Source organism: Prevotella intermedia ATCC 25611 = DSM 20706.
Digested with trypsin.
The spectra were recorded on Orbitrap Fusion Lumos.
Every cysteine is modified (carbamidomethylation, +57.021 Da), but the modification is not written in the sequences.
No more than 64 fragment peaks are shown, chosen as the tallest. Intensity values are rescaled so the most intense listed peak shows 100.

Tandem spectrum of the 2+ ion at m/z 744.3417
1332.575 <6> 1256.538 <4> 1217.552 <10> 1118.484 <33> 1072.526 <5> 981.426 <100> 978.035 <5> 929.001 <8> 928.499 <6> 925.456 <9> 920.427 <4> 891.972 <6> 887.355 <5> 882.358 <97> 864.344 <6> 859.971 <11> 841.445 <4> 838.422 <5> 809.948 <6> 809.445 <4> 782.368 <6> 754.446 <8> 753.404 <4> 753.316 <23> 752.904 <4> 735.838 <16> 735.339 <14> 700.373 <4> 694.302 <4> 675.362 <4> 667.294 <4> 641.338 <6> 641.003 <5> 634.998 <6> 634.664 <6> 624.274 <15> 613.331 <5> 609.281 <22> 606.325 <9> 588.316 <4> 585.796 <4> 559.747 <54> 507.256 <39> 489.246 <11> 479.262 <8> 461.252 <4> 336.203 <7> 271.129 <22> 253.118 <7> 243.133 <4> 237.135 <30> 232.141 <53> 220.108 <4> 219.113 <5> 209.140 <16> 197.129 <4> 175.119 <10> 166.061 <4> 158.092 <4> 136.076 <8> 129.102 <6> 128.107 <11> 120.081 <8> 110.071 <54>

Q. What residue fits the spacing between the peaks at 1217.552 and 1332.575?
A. Peak-to-peak difference 115.023; matches aspartate (D), residue mass 115.027.

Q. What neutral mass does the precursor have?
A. Computed: 1486.669 Da. Method: (m/z − 1.00728) × 2.

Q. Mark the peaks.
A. y1 = 175.119, y2 = 232.141, y5 = 624.274, y6 = 753.316, y7 = 882.358, y8 = 981.426, y9 = 1118.484, y9++ = 559.747, y10 = 1217.552, y10++ = 609.281, y11 = 1332.575, b2 = 271.129, b4 = 507.256, b5 = 606.325, b10 = 1256.538, y1-NH3 = 158.092, y7-H2O = 864.344, b2-H2O = 253.118, b4-H2O = 489.246, b5-H2O = 588.316, a1 = 128.107, a2 = 243.133, a4 = 479.262, parent-H2O++ = 735.339, internal VH-CO = 209.140, internal VH = 237.135, internal VHV = 336.203, H immonium = 110.071, Y immonium = 136.076, parent-H2O++ isotope = 735.838

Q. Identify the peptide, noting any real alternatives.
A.
1. (ac)-LDVHVEENYDGR (0.85)

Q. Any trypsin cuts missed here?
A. No site was missed.

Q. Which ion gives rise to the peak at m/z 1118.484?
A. The ion y9 gives the peak at m/z 1118.484; it corresponds to the last 9 residues (HVEENYDGR), charge 1+.

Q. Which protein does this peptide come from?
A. Transglycosylase (CTM59_02325, A0A2M8TM29), residues 293 to 304 (not unique: other genes encoding it, 13).